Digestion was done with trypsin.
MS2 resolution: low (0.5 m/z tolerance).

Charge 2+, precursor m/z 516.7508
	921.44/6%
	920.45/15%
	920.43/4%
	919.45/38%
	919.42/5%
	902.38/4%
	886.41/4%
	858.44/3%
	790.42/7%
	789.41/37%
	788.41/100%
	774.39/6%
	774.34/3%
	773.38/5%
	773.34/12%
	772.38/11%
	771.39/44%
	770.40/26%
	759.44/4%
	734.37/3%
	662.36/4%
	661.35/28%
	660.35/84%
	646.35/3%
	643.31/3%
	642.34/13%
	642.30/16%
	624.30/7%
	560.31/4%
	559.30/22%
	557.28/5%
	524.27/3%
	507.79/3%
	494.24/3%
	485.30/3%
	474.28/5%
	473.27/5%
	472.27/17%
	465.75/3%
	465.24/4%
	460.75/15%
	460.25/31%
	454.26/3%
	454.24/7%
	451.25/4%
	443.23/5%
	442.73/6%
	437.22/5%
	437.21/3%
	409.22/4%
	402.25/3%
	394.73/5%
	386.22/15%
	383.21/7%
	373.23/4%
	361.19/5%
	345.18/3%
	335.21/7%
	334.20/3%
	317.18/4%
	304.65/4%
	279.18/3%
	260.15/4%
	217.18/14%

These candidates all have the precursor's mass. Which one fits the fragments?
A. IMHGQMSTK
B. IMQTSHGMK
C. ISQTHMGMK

Answer: B
Matches among the b and y ions: 8 for A, 12 for B and 6 for C.

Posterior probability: 0.99
Peak annotations: 788.41 y7 | 660.35 y6 | 771.39 y7-NH3 | 919.45 y8 | 789.41 y7 M+1 | 460.25 y8²⁺ | 661.35 y6 M+1 | 770.40 y7-H2O | 559.30 y5 | 472.27 y4 | 642.30 y6-H2O | 217.18 a2 | 772.38 y7-NH3 M+1 | 335.21 y3 | 454.24 y4-H2O | 394.73 y7²⁺ | 473.27 y4 M+1 | 474.28 b4 | 260.15 y2-H2O | 373.23 b3 | 560.31 y5 M+1 | 886.41 b8 | 317.18 y3-H2O | 902.38 y8-NH3 | 920.43 y8 M+1 | 858.44 a8 | 345.18 a3